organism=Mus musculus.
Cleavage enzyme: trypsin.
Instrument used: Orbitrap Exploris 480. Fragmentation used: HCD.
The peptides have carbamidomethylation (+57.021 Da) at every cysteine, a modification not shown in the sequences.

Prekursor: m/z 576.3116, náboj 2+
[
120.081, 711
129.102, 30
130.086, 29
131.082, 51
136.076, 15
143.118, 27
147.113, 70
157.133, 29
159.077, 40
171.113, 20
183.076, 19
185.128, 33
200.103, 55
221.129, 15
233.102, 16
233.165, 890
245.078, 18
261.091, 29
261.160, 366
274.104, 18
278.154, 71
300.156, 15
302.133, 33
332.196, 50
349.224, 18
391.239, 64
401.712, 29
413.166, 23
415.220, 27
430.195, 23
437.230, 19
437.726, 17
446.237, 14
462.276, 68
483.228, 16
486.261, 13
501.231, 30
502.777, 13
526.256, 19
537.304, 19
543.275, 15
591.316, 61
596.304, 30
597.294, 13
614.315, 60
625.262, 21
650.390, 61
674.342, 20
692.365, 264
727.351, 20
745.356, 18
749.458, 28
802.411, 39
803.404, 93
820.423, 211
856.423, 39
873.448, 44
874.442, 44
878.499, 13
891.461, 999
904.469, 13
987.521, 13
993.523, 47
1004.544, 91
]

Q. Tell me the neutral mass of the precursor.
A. In daltons, 1150.609, from (m/z − 1.00728) × 2.

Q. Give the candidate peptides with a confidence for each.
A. FLAQTEALMK 99%

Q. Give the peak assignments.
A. 147.113 -> y1 | 278.154 -> y2 | 391.239 -> y3 | 462.276 -> y4 | 591.316 -> y5 | 692.365 -> y6 | 820.423 -> y7 | 891.461 -> y8 | 446.237 -> y8++ | 1004.544 -> y9 | 502.777 -> y9++ | 261.160 -> b2 | 332.196 -> b3 | 129.102 -> y1-H2O | 130.086 -> y1-NH3 | 802.411 -> y7-H2O | 803.404 -> y7-NH3 | 401.712 -> y7-H2O++ | 873.448 -> y8-H2O | 874.442 -> y8-NH3 | 437.230 -> y8-H2O++ | 437.726 -> y8-NH3++ | 987.521 -> y9-NH3 | 233.165 -> a2 | 157.133 -> internal LA-CO | 185.128 -> internal LA | 200.103 -> internal AQ | 302.133 -> internal TEA | 415.220 -> internal TEAL | 430.195 -> internal AQTE | 120.081 -> F immonium

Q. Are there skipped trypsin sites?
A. Zero missed sites.